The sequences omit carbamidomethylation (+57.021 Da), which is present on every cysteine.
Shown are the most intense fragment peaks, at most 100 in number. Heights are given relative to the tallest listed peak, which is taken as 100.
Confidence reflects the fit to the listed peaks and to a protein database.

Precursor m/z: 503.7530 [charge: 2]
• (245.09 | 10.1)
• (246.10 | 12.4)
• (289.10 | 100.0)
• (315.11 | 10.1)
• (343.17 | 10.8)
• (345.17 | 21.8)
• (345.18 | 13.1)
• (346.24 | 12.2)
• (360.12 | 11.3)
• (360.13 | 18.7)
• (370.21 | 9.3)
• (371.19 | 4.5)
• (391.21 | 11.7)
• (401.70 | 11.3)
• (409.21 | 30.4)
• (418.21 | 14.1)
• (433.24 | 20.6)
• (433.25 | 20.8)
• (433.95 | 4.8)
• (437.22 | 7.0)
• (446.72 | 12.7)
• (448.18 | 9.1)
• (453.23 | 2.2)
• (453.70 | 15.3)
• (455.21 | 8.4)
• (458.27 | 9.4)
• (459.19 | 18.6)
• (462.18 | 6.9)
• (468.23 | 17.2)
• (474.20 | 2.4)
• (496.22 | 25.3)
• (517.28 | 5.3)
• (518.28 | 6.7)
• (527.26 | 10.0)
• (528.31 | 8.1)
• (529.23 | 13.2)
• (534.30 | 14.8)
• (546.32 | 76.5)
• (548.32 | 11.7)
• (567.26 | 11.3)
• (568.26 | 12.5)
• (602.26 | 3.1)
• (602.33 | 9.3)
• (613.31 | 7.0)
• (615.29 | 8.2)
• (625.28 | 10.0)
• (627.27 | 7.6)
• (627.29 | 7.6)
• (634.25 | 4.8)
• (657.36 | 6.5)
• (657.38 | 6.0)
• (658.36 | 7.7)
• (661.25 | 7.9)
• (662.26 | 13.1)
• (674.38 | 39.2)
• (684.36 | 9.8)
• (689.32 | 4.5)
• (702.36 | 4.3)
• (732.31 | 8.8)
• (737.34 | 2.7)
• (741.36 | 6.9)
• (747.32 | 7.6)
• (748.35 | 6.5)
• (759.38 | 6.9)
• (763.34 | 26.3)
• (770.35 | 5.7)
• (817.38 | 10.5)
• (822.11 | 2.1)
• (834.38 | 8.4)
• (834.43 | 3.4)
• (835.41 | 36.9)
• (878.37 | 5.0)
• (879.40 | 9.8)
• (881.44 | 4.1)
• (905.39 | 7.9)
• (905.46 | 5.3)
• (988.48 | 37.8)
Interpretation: TACQLAQSK (prob. 0.98)
Mods: only the fixed ones
Elemental formula: C40H71N13O15S
Calculated mass: 1005.4913 Da
Precursor error: +0.1 ppm
Cleavages seen: 5 of 8
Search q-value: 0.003
Protein match: UDP-N-acetylmuramoyl-L-alanyl-D-glutamate--2,6-diaminopimelate ligase (murE, A0A1M5FUH5)
Location: 441-449
Assignments: 315.11 = b3-H2O, 345.17 = y3-NH3, 360.13 = internal ACQ, 433.24 = y4, 453.23 = y8^2, 528.31 = y5-H2O, 546.32 = y5, 627.29 = b6-H2O, 657.36 = y6-NH3, 674.38 = y6, 817.38 = y7-NH3, 834.43 = y7, 905.46 = y8

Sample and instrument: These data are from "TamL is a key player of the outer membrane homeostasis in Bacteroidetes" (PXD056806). Sample source (organism): Flavobacterium johnsoniae. The peptides result from digestion with trypsin. Data were collected on timsTOF Pro.